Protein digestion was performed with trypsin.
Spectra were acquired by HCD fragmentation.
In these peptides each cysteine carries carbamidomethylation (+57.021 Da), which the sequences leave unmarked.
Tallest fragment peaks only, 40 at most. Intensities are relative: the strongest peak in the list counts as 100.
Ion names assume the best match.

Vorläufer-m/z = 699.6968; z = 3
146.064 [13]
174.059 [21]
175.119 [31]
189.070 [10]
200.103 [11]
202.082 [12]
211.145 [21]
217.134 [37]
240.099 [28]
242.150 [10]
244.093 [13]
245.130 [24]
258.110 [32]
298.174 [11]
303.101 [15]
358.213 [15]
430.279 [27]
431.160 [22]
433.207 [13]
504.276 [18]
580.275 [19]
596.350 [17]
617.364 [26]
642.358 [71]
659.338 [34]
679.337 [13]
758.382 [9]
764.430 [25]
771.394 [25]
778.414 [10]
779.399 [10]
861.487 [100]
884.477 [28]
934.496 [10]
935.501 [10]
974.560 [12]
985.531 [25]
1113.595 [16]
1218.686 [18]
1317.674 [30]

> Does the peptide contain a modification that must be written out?
Yes, record acetylation on the N-terminus.

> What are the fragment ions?
175.12 y1; 430.28 y4; 642.36 y6; 771.39 y7; 884.48 y8; 985.53 y9; 1113.60 y10; 174.06 b1; 303.10 b2; 431.16 b3; 146.06 a1; 200.10 int(GAA); 242.15 int(IGA); 258.11 int(DAA)

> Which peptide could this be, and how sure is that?
(ac)-MEQIGAALQQTLEPDAAIR
Probability: 99%